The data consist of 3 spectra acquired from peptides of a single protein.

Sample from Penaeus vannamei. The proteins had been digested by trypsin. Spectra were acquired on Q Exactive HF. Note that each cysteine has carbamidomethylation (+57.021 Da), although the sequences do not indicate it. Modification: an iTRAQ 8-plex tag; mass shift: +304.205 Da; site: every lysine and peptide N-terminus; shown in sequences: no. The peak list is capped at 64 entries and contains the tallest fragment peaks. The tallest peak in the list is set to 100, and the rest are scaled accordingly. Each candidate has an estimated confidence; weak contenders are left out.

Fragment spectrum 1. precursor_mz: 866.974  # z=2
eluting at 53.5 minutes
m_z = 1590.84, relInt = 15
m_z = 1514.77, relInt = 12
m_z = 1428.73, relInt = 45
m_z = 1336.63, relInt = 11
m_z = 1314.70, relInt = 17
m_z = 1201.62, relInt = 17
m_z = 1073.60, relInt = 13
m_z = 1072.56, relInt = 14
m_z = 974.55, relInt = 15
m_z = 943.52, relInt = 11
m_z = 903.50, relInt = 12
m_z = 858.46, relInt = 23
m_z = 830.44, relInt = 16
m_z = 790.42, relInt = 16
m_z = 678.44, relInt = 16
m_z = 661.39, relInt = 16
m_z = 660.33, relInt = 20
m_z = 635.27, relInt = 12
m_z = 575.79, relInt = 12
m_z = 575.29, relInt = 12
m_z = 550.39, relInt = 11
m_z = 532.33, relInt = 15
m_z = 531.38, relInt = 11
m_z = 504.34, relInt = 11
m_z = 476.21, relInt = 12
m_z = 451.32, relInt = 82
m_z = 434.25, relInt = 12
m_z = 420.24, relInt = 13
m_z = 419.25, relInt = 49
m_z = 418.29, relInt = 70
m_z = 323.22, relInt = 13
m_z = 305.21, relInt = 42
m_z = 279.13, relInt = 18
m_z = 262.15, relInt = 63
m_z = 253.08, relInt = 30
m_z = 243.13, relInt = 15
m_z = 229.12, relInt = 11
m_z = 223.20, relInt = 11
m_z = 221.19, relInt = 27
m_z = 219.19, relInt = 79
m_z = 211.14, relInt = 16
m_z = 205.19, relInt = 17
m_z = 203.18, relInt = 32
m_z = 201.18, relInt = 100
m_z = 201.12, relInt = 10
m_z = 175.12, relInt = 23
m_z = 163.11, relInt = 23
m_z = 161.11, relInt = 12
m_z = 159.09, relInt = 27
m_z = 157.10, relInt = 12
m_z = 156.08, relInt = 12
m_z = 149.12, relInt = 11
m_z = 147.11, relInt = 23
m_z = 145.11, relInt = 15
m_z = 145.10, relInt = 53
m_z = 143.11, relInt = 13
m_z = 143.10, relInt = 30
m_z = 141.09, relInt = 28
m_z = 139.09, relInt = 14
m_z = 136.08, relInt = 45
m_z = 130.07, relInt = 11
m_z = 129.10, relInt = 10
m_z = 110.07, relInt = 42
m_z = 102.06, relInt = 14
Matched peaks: 102.06 -> Imm-E, 419.25 -> b1, 476.21 -> y4, 504.34 -> a2, 532.33 -> b2, 660.33 -> y6, 661.39 -> b3, 790.42 -> b4, 830.44 -> y8, 858.46 -> prec-NH3(2+), 903.50 -> b5, 943.52 -> y9, 974.55 -> b6, 1072.56 -> y10, 1073.60 -> b7, 1201.62 -> y11, 1314.70 -> y12
Suggested sequence: NLEELAVALGRED
Conf.: confident

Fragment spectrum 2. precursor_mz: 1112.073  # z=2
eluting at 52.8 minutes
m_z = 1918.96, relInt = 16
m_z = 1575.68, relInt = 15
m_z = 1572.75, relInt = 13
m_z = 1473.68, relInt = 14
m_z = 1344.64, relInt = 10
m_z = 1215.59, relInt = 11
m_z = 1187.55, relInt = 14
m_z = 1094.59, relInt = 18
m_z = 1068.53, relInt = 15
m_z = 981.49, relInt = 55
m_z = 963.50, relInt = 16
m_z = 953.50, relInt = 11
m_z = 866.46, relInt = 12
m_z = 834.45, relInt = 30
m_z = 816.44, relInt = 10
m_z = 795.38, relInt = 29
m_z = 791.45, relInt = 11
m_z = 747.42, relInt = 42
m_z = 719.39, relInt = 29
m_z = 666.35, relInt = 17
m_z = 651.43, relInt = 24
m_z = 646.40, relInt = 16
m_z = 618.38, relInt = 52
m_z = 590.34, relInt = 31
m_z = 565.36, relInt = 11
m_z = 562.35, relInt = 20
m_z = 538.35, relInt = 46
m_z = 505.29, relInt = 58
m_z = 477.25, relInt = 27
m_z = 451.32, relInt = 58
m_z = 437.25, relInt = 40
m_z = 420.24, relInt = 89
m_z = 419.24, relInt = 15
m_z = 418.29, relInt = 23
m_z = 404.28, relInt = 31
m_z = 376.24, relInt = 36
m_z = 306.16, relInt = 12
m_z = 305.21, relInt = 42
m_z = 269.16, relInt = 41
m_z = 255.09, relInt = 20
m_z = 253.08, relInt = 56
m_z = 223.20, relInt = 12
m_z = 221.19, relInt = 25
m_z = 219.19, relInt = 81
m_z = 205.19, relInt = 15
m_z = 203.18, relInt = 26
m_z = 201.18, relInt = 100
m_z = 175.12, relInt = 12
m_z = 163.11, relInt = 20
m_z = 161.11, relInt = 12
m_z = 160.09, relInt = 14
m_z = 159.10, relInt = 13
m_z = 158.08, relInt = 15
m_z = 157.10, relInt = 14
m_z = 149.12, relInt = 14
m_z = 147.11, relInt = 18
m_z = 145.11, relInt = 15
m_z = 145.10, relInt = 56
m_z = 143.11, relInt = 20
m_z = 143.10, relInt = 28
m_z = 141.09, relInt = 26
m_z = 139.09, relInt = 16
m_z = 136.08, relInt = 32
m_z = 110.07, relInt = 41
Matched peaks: 420.24 -> b1, 451.32 -> y1, 477.25 -> b2, 538.35 -> y2, 562.35 -> a3, 590.34 -> b3, 651.43 -> y3, 719.39 -> b4, 866.46 -> b5, 981.49 -> b6, 1068.53 -> b7, 1215.59 -> b8, 1344.64 -> b9, 1473.68 -> b10, 1572.75 -> b11
Suggested sequence: DGIEFN[+0.9840]SFEEVISK
Conf.: fairly confident

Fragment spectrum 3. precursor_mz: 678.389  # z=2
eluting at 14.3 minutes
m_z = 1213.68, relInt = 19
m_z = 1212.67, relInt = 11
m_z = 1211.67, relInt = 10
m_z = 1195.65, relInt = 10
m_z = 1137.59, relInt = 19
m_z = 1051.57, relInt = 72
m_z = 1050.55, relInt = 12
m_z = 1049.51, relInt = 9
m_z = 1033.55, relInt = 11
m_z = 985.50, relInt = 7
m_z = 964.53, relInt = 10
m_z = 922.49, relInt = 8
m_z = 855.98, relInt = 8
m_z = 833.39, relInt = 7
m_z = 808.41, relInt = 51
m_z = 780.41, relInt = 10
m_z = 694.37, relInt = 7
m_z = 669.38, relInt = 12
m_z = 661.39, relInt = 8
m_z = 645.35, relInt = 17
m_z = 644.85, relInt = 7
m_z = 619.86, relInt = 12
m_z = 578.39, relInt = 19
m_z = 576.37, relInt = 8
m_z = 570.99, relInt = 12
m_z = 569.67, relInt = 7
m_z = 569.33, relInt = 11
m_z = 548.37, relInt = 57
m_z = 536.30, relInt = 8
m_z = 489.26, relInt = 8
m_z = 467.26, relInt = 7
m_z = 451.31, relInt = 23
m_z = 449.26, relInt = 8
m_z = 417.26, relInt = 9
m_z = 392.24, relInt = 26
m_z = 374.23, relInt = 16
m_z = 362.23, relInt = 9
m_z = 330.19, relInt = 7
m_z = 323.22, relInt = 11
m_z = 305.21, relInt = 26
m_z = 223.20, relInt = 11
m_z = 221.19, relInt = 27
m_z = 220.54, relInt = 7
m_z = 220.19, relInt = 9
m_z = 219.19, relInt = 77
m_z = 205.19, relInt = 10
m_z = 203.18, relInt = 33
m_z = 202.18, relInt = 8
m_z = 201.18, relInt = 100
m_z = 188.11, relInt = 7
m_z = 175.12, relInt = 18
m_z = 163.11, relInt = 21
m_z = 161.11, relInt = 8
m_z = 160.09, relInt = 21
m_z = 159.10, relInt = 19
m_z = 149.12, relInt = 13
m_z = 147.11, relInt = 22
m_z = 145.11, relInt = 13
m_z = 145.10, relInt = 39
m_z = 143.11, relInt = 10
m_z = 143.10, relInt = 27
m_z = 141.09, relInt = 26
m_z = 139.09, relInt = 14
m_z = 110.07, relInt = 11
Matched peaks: 392.24 -> b1, 449.26 -> b2, 451.31 -> y1, 536.30 -> b3, 548.37 -> y2, 669.38 -> prec-H2O(2+), 694.37 -> b5, 780.41 -> a6, 808.41 -> b6, 964.53 -> y7
Suggested sequence: SGSTGNPK
Conf.: confident

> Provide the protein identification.
long-chain-fatty-acid--CoA ligase (C7M84_021341, A0A3R7PWQ1).

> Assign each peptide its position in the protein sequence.
DGIEFNSFEEVISK (192-205), SGSTGNPK (228-235), NLEELAVALGRED (569-581).

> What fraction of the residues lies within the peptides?
Sequence coverage: 35/658 residues, 5%.